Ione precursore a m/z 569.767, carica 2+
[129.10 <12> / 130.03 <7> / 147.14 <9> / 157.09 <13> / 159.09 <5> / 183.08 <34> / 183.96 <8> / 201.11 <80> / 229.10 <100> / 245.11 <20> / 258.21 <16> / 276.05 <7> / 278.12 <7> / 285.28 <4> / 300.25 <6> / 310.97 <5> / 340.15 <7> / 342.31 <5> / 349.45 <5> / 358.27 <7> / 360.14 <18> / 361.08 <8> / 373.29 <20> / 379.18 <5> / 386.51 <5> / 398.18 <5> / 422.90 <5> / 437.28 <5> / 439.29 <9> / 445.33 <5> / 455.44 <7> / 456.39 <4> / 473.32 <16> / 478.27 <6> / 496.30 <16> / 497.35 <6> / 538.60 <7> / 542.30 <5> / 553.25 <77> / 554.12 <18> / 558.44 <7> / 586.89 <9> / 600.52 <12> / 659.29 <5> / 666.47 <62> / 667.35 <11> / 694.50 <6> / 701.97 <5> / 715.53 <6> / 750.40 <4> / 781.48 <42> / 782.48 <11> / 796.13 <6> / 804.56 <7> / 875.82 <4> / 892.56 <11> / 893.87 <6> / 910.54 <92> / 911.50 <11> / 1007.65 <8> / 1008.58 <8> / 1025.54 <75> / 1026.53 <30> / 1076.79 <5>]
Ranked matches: {"IDEDLGGYEK": "99%"}
PTMs: none; Elemental formula: C49H75N11O20; Theoretical neutral mass: 1137.5190 Da; Bond coverage: 8 of 9; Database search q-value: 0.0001; Source protein: Superoxide dismutase (sodB, A0A1S1P2J3); Taxon: Methylorubrum extorquens; Measured neutral mass: 1137.519 Da; Order taken from the database: Y8-E9
Fragment annotation: y1-H2O at 129.10; y1 at 147.14; a2 at 201.11; b2 at 229.10; y2-H2O at 258.21; b3-H2O at 340.15; b3 at 358.27; y3 at 439.29; a4 at 445.33; b4 at 473.32; y4-H2O at 478.27; y4 at 496.30; y4 isotope at 497.35; y5 at 553.25; y5 isotope at 554.12; a5 at 558.44; y6 at 666.47; y6 isotope at 667.35; y7 at 781.48; y7 isotope at 782.48; y8-H2O at 892.56; y8 at 910.54; y8 isotope at 911.50; y9-NH3 at 1008.58; y9 at 1025.54; y9 isotope at 1026.53

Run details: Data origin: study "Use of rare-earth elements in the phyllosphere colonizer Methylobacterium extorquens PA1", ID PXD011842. Organism: Methylorubrum extorquens PA1. The sample: strain: PA1; material: bacterial cells. For digestion, trypsin was used. Spectra were recorded on Orbitrap Fusion using HCD fragmentation. The fragment scans are low resolution (about ±0.5 m/z).